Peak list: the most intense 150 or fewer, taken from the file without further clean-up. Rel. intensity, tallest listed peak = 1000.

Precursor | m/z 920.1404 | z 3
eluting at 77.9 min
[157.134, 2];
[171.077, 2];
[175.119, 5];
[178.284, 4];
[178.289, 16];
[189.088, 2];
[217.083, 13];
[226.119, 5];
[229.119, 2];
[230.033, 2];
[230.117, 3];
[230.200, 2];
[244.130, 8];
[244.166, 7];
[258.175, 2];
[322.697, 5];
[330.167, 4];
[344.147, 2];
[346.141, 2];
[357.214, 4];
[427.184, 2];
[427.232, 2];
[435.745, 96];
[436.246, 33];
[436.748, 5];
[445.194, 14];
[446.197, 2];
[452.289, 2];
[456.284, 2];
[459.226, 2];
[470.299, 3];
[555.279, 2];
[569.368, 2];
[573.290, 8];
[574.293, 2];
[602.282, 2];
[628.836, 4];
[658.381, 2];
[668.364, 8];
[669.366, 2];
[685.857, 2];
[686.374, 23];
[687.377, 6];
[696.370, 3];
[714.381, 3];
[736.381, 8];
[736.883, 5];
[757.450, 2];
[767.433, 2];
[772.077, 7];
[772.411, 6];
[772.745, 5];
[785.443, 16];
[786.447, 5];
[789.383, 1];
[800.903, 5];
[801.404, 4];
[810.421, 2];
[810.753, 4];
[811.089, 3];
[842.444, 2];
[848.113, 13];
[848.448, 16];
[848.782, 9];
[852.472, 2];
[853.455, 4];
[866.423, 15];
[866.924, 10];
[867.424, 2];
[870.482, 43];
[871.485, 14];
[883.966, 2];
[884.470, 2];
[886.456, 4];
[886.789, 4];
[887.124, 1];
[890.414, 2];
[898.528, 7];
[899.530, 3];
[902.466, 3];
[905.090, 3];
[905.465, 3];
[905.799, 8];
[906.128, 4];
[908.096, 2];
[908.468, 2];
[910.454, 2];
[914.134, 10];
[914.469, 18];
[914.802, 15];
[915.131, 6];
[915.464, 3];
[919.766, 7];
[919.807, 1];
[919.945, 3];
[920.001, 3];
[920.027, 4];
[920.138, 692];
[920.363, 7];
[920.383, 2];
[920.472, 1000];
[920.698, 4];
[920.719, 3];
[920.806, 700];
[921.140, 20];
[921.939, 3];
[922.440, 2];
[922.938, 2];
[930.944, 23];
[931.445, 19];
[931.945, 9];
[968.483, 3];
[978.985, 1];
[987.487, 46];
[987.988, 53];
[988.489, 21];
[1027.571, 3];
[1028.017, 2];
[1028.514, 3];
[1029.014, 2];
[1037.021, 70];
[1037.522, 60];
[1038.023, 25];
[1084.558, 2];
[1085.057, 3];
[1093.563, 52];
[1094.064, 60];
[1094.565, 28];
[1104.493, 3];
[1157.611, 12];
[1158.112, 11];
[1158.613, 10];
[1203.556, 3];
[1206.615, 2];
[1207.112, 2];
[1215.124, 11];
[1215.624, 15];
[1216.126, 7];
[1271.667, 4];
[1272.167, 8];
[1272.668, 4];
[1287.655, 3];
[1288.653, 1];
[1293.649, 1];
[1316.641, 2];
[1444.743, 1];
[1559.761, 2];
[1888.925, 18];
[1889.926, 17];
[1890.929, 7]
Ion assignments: y(1) (175.119) | y(4)^2 (258.175) | y(5)^2 (322.697) | y(7) (870.482) | y(7)^2 (435.745) | y(11)^2 (628.836) | y(12)^2 (685.857) | y(13)^2 (736.381) | y(14)^2 (800.903) | y(15)^2 (866.423) | y(16)^2 (930.944) | y(17)^2 (987.487) | y(18)^2 (1037.021) | y(19)^2 (1093.563) | y(20)^2 (1157.611) | y(21)^2 (1215.124) | y(21)^3 (810.421) | y(22)^2 (1271.667) | y(22)^3 (848.113) | y(23)^3 (886.456) | b(2) (217.083) | b(3) (330.167) | b(4) (445.194) | b(5) (573.290) | b(6) (686.374) | b(7) (785.443) | b(8) (898.528) | b(9) (1027.571) | b(11) (1287.655) | b(14) (1559.761) | b(17) (1888.925) | y(7)-H2O (852.472) | y(7)-NH3 (853.455) | y(7)-NH3^2 (427.232) | y(8)-NH3 (968.483) | y(16)-H2O^2 (921.939) | y(18)-H2O^2 (1028.017) | y(18)-NH3^2 (1028.514) | y(19)-H2O^2 (1084.558) | y(19)-NH3^2 (1085.057) | y(21)-NH3^2 (1206.615) | b(4)-H2O (427.184) | b(5)-H2O (555.279) | b(6)-H2O (668.364) | b(7)-H2O (767.433) | a(2) (189.088) | a(6) (658.381) | a(7) (757.450) | p-H2O^3 (914.134) | p^3 (920.138) | int. DL (229.119) | int. DK (244.130) | int. DLD (344.147) | int. LDK (357.214) | int. DKLV (456.284) | int. LDKL (470.299) | int. PEEAIR (696.370) | y(7)^2 isotope (436.246) | y(7)^2 2nd isotope (436.748) | b(4) isotope (446.197) | b(5) isotope (574.293) | b(6)-H2O isotope (669.366) | b(6) isotope (687.377) | y(13)^2 isotope (736.883) | b(7) isotope (786.447) | y(14)^2 isotope (801.404) | y(21)^3 isotope (810.753) | y(21)^3 2nd isotope (811.089) | y(22)^3 isotope (848.448) | y(22)^3 2nd isotope (848.782) | y(15)^2 isotope (866.924) | y(15)^2 2nd isotope (867.424) | y(7) isotope (871.485) | y(23)^3 isotope (886.789) | y(23)^3 2nd isotope (887.124) | b(8) isotope (899.530) | p-H2O^3 isotope (914.469) | p-H2O^3 2nd isotope (914.802) | p-H2O^3 3rd isotope (915.131) | p^3 isotope (920.472) | p^3 2nd isotope (920.806) | p^3 3rd isotope (921.140) | y(16)-H2O^2 isotope (922.440) | y(16)-H2O^2 2nd isotope (922.938) | y(16)^2 isotope (931.445) | y(16)^2 2nd isotope (931.945) | y(17)^2 isotope (987.988) | y(17)^2 2nd isotope (988.489) | y(18)-NH3^2 isotope (1029.014) | y(18)^2 isotope (1037.522) | y(18)^2 2nd isotope (1038.023) | y(19)^2 isotope (1094.064) | y(19)^2 2nd isotope (1094.565) | y(20)^2 isotope (1158.112) | y(20)^2 2nd isotope (1158.613) | y(21)-NH3^2 isotope (1207.112) | y(21)^2 isotope (1215.624) | y(21)^2 2nd isotope (1216.126) | y(22)^2 isotope (1272.167) | y(22)^2 2nd isotope (1272.668) | b(11) isotope (1288.653) | b(17) isotope (1889.926) | b(17) 2nd isotope (1890.929)
Candidate sequences:
1. TDLDKLVIEMETNGTIDPEEAIRR (confidence 99%)
Formula: C116H196N32O43S; Calculated monoisotopic mass: 2757.3855 Da; Error: +5.0 ppm; Explained intensity: 96%; Bonds covered: 18 of 23; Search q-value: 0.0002; From protein: DNA-directed RNA polymerase subunit alpha (rpoA, P0A7Z6); Protein's organism: Escherichia coli; Observed mass: 2757.399 Da; Residues the ladder does not order: T15-D17, P18-E19, A21-R23

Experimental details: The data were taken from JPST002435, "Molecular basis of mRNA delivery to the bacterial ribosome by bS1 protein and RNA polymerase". The sample was taken from Escherichia coli. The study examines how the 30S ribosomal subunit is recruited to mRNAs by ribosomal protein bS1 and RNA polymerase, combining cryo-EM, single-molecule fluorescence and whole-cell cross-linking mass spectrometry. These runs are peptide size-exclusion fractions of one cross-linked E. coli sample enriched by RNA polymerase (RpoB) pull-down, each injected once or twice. The sample: fraction: peptide SEC fraction 8. Enzymatic digestion was performed using trypsin. Peptides were fragmented with HCD and the spectra were recorded on Orbitrap Fusion Lumos.